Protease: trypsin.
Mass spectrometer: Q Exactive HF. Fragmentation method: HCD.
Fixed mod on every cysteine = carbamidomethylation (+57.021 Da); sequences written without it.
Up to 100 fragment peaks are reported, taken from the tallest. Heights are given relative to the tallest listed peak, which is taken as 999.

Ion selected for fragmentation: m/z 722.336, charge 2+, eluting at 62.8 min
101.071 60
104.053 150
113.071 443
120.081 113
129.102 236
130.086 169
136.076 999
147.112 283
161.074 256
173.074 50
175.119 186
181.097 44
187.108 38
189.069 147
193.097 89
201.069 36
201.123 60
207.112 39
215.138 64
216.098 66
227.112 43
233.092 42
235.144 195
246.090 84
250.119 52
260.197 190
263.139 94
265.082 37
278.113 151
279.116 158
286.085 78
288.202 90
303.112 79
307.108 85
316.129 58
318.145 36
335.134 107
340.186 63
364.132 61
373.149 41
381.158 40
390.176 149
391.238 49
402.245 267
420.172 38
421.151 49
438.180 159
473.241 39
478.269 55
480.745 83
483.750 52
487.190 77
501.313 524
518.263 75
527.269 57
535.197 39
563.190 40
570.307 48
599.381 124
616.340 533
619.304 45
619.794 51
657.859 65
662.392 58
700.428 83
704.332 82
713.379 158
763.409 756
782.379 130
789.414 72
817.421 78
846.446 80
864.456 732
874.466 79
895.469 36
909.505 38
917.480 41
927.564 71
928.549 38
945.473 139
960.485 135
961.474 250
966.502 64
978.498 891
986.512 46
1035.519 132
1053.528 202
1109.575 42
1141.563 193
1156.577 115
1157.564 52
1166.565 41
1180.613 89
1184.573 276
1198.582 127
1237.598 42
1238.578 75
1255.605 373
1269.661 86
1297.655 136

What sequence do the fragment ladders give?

Precursor neutral mass is 1442.657 Da (m/z 722.336, charge state 2+).

The y ions, taken from the C-terminus, build up from water plus a proton (19.018):
y1 175.119: +156.101 = R
y2 288.202: +113.083 = L/I
y3 402.245: +114.043 = N
y4 501.313: +99.068 = V
y5 616.340: +115.027 = D
y6 763.409: +147.069 = F
y7 864.456: +101.047 = T
y8 978.498: +114.042 = N
y9 1141.563: +163.065 = Y
y10 1198.582: +57.019 = G
y11 1255.605: +57.023 = G
Step from the last y ion to MH+: 188.06 = perhaps G + M, or S + T (order unknown)

b-ion ladder, read starting at the N-terminus, from a single proton (1.007):
b2 189.069: +188.062 = perhaps G + M, or S + T (order unknown)
b3 246.090: +57.021 = G
b4 303.112: +57.022 = G

So far the sequence reads [188.062]GGYNTFDVNLR, with masses in place of the unread parts. Any L could be I.

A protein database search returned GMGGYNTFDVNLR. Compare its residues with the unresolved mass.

The gap of 188.062 is GM, calculated 188.062.
The peptide's calculated mass is 1442.661 Da.

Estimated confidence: 99%
Ions assigned: {"136.076": "immonium Y", "978.498": "y8", "763.409": "y6", "864.456": "y7", "616.340": "y5", "501.313": "y4", "1255.605": "y11", "402.245": "y3", "161.074": "a2", "961.474": "y8-NH3", "1141.563": "y9", "175.119": "y1", "278.113": "int YN", "104.053": "immonium M", "189.069": "b2", "960.485": "y8-H2O", "1198.582": "y10", "120.081": "immonium F", "335.134": "int GYN", "288.202": "y2", "246.090": "b3", "480.745": "y8-H2O++", "846.446": "y7-H2O", "303.112": "b4", "1238.578": "y11-NH3", "216.098": "int NT", "250.119": "int YN-CO", "619.794": "y11-NH3++", "619.304": "y11-H2O++", "1237.598": "y11-H2O", "563.190": "b6-NH3"}
Likely co-fragmented peptide: ENGLRPDLASMLK (2+, m/z 722.38): y1 147.112, y2 260.197, y3 391.238, y4 478.269, y6 662.392, b7 782.379, y8 874.466, b9 966.502, b10 1053.528, b11 1184.573, b12 1297.655